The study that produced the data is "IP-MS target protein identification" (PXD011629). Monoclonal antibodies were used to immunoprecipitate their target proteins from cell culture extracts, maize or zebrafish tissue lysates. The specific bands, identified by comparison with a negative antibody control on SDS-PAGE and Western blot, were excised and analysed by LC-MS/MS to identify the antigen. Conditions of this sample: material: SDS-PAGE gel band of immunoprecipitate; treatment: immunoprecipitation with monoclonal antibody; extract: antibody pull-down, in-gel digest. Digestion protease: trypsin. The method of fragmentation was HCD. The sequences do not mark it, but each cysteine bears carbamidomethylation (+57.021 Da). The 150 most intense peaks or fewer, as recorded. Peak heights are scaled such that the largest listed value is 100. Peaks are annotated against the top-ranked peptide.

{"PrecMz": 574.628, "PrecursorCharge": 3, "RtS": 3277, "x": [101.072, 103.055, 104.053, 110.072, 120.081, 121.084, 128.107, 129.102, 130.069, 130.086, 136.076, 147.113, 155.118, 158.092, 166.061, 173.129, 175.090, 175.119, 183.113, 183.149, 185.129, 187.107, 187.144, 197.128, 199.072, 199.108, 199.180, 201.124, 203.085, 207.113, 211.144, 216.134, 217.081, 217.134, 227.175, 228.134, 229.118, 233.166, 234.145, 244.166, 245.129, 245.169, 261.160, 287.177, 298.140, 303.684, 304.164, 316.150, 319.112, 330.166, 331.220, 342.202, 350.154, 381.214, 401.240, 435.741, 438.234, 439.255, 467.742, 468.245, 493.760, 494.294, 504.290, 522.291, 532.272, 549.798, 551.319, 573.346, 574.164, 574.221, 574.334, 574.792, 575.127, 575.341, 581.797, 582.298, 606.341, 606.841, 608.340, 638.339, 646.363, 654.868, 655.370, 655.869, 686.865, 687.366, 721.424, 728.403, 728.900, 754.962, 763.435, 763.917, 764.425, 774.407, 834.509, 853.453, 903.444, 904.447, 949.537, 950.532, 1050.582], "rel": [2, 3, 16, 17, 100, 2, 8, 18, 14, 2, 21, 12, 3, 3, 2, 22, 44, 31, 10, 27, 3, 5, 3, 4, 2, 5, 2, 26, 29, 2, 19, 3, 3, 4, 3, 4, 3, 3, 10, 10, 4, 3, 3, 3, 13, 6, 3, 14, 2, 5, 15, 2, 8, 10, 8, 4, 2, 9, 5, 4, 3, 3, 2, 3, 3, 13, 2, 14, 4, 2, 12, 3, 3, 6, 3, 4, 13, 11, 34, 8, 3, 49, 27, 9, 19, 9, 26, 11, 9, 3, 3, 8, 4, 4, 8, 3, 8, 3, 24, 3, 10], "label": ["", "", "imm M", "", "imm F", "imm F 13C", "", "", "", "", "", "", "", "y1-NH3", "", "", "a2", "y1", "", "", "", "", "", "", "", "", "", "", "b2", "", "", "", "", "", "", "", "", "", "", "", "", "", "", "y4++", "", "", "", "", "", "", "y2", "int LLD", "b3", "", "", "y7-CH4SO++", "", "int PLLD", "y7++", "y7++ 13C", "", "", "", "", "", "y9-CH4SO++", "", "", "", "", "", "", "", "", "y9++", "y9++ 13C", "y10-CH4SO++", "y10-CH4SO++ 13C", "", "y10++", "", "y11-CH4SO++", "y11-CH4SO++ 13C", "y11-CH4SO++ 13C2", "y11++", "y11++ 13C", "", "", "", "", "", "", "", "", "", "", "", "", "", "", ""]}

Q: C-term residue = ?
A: R = arginine.

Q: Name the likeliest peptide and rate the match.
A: {"MAFPLLDM(ox)VDLERR": "99%"}

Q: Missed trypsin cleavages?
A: 1, on the C-terminal side of R13.

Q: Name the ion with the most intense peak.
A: The peak at m/z 120.081 is assigned to imm F, which represents the immonium ion of phenylalanine.

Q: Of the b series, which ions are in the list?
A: b2 and b3.